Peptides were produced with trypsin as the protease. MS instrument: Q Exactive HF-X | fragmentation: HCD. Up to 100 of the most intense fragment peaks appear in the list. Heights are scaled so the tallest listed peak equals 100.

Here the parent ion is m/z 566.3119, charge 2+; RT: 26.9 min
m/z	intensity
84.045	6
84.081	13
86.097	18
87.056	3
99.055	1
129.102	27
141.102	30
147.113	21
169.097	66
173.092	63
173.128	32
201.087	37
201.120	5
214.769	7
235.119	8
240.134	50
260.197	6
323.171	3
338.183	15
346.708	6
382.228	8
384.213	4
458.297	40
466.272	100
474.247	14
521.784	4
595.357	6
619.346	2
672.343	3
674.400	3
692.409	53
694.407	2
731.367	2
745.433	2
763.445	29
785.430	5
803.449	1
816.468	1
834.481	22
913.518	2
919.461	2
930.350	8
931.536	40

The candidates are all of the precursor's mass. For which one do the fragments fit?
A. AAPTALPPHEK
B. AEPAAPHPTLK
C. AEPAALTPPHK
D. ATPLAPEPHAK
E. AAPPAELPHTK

Answer B: AEPAAPHPTLK. Matched b and y ions per candidate: 2 for A, 12 for B, 9 for C, 2 for D and 3 for E.

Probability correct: 99%
Peak annotations:
imm E-H2O 84.05
imm K-NH3 84.08
imm L/I 86.10
y1-H2O 129.10
int. PA-CO 141.10
y1 147.11
int. PA 169.10
a2 173.09
b2 201.09
int. PH 235.12
int. PAA 240.13
y2 260.20
y6++ 346.71
y7++ 382.23
y4 458.30
y9++ 466.27
int. PAAPH 474.25
y10-H2O++ 521.78
y5 595.36
y6-H2O 674.40
y6 692.41
y7-H2O 745.43
y7 763.45
y8-H2O 816.47
y8 834.48
y9-H2O 913.52
y9 931.54